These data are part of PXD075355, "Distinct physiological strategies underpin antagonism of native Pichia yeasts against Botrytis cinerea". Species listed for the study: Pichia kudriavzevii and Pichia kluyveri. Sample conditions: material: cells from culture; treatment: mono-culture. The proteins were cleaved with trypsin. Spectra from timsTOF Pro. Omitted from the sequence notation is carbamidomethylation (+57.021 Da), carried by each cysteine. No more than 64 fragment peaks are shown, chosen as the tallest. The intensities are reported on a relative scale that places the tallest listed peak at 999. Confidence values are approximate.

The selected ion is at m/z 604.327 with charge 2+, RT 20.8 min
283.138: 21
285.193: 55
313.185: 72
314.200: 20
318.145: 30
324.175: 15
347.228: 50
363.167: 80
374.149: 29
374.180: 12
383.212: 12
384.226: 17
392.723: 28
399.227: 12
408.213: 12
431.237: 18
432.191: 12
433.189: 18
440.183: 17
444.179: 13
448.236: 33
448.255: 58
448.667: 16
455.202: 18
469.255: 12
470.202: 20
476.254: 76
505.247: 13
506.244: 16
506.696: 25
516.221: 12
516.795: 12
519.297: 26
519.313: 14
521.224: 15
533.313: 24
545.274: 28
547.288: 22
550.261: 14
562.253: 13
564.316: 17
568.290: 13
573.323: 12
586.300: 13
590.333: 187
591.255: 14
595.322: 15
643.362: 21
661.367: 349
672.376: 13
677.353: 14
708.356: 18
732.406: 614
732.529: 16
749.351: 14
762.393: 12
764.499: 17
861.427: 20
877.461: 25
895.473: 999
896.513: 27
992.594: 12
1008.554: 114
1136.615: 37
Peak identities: {"285.193": "a4", "313.185": "b4", "347.228": "y3", "363.167": "YAAG internal", "448.236": "y8++", "448.255": "a5", "476.254": "b5", "519.297": "a6", "533.313": "y4", "547.288": "b6", "590.333": "y5", "595.322": "precursor-H2O++", "643.362": "y6-H2O", "661.367": "y6", "732.406": "y7", "861.427": "b9", "877.461": "y8-H2O", "895.473": "y8", "1008.554": "y9", "1136.615": "y11"}
Top hit: AGAIYAAGWSIK - firm, 99%
Modified residues: none; Elemental formula: C57H86N14O15; Monoisotopic mass: 1206.6397 Da; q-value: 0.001; Precursor neutral mass: 1206.639 Da